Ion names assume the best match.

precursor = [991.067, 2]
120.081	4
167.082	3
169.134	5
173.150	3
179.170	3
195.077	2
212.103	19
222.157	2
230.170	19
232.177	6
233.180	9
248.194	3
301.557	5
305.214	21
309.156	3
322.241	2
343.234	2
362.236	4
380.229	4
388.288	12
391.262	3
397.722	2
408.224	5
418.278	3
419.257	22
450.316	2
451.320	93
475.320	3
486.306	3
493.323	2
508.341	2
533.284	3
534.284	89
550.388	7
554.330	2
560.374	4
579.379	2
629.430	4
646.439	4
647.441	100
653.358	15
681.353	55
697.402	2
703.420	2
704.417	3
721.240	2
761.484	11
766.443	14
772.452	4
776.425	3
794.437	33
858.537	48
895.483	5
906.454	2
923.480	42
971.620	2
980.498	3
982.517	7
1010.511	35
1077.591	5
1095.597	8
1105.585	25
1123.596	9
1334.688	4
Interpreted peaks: 451.320 y(1) | 550.388 y(2) | 647.441 y(3) | 761.484 y(4) | 858.537 y(5) | 971.620 y(6) | 419.257 b(1) | 534.284 b(2) | 681.353 b(3) | 794.437 b(4) | 923.480 b(5) | 1010.511 b(6) | 1123.596 b(7) | 1334.688 b(9) | 629.430 y(3)-18 | 776.425 b(4)-18 | 906.454 b(5)-17 | 1105.585 b(7)-18 | 391.262 a(1) | 653.358 a(3) | 766.443 a(4) | 895.483 a(5) | 982.517 a(6) | 1095.597 a(7) | 212.103 internal PN | 309.156 internal PNP | 408.224 internal PNPV | 120.081 immonium F | 305.214 cleaved tag
Likeliest peptide: (tmtpro)-NDFIESLPNPVK(tmtpro)
ID confidence: almost certain
PTMs: a TMTpro tag on the N-terminus and a TMTpro tag on K12 | Matched intensity: 83% | Cleavages seen: 11 of 11 | Stretches of unproven order: none

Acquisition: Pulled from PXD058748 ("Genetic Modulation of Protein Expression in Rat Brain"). Sampled organism(s): Rattus norvegicus. Conditions of this sample: material: whole brain. Digestion was done with trypsin. Instrument: Orbitrap Fusion (fragmentation by HCD).